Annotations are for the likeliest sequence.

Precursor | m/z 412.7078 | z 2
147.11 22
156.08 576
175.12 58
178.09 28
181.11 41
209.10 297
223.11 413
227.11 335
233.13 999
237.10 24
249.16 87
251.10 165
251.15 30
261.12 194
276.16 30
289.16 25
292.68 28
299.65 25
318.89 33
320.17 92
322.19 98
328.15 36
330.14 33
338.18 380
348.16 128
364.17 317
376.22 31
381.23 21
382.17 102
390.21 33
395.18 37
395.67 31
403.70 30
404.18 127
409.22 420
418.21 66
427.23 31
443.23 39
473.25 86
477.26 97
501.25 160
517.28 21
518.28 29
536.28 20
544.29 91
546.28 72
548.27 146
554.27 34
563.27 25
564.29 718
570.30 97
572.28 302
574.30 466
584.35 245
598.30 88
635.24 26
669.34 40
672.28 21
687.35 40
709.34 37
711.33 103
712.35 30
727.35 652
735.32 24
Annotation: 156.08: y1; 209.10: y2-H2O; 223.11: internal YS-CO; 227.11: y2; 233.13: a2; 251.10: internal YS; 251.15: internal IH; 261.12: b2; 299.65: b5²⁺; 320.17: internal SIH-H2O; 322.19: internal IHA; 330.14: b3-H2O; 338.18: internal SIH; 348.16: b3; 364.17: y3; 403.70: p-H2O²⁺; 409.22: internal SIHA; 443.23: b4-H2O; 477.26: y4; 501.25: internal YSIH; 546.28: y5-H2O; 564.29: y5; 570.30: a5; 598.30: b5; 669.34: b6; 709.34: y6-H2O; 727.35: y6
Sequence: PYSIHAH (moderate, 70%); PYSLHAH (very weak, 30%)
I/L variants: identical fragment masses.

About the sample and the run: The sample originates from Homo sapiens. Recorded for this sample: strain: HEK293T; material: virus-like particles; genotype: GAG-eDHFR bait; treatment: methotrexate-linked tamoxifen. Peptides were fragmented with HCD.